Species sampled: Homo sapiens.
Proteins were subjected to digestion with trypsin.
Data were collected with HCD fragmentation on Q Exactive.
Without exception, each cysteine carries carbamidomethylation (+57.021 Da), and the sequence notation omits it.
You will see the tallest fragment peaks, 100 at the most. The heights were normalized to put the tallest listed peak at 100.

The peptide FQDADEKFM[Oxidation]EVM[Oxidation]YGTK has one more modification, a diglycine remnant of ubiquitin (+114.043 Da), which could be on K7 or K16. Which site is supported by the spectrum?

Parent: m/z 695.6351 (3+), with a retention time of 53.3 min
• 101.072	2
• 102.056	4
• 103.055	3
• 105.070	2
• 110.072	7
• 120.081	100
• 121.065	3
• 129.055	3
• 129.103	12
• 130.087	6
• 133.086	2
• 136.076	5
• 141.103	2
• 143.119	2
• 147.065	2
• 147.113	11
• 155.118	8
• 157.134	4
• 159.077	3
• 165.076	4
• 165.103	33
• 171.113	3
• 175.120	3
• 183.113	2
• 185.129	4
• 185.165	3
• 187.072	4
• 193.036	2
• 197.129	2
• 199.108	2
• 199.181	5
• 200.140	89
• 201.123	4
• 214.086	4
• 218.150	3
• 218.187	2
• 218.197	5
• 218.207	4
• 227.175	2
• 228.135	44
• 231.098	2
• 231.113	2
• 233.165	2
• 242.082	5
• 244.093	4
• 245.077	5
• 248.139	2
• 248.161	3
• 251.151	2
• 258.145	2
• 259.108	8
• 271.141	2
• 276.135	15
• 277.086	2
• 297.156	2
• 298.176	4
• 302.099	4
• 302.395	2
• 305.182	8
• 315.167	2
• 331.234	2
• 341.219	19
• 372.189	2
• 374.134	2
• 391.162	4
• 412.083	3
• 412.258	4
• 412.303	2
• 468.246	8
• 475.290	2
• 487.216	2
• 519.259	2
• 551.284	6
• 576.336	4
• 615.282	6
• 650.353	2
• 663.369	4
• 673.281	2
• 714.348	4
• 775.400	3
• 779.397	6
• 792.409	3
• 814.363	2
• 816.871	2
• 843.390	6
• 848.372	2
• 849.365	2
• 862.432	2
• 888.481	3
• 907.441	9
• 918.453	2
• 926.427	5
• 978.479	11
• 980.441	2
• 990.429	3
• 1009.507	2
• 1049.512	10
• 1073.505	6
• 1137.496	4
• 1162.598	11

Supporting ion data: y1 at 147.113, y3 at 305.182 and y4 at 468.246. Fit: K7, not K16. The position is K7, as in FQDADEK[GG]FM[Oxidation]EVM[Oxidation]YGTK.

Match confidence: very strong, 99%
Peak labels:
mz,ion
120.081,imm. F
276.135,b2
129.103,y1-H2O
147.113,y1
259.108,b2-NH3
468.246,y4
305.182,y3
615.282,y5
1073.505,y9-CH4SO
130.087,y1-NH3
779.397,y7-CH4SO
551.284,y5-CH4SO
843.390,y7
136.076,imm. Y
926.427,y8-CH4SO
714.348,y6
102.056,imm. E
391.162,b3
1137.496,y9
302.099,DAD internal
248.161,y2
990.429,y8
650.353,y6-CH4SO
101.072,imm. Q
519.259,EK[GG]F internal
487.216,DEK[GG] internal
374.134,b3-NH3
248.139,a2